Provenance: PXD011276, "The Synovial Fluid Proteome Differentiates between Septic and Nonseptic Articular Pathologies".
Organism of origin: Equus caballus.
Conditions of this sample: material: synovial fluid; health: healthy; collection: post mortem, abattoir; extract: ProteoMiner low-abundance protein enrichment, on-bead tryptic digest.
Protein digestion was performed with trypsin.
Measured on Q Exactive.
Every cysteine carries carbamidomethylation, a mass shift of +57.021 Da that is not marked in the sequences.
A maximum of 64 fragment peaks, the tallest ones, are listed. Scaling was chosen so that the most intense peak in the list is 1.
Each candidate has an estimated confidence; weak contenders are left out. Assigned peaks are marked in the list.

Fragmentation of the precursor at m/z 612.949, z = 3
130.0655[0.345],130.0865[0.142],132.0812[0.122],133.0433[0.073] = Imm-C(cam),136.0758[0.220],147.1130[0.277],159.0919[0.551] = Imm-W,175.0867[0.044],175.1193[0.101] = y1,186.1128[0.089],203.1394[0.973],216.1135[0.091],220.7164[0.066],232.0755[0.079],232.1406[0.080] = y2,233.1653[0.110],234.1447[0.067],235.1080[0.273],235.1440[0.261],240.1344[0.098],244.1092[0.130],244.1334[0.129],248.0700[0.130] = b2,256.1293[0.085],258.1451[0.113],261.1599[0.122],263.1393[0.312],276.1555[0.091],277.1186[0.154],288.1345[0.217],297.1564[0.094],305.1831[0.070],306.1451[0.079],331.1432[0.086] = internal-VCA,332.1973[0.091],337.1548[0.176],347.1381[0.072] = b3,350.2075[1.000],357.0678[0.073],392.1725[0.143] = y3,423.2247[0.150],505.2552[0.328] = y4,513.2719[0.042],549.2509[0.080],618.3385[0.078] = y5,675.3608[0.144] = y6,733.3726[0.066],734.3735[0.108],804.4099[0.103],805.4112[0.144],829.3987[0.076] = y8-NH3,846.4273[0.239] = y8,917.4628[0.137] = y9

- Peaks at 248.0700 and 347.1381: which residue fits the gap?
  Observed difference: 99.0681. Matching residue: valine (V). Residue mass: 99.0684.

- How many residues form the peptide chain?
  Number of residues: 17.

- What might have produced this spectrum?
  {"SCVCAVGWAGNGLLCGR": "99%"}
Likely interfering peptide: ASFLAAIDEASK/2 at m/z 611.82, with 147.1130 is y1 | 234.1447 is y2 | 305.1831 is y3 | 306.1451 is b3 | 549.2509 is y5 | 733.3726 is y7 | 804.4099 is y8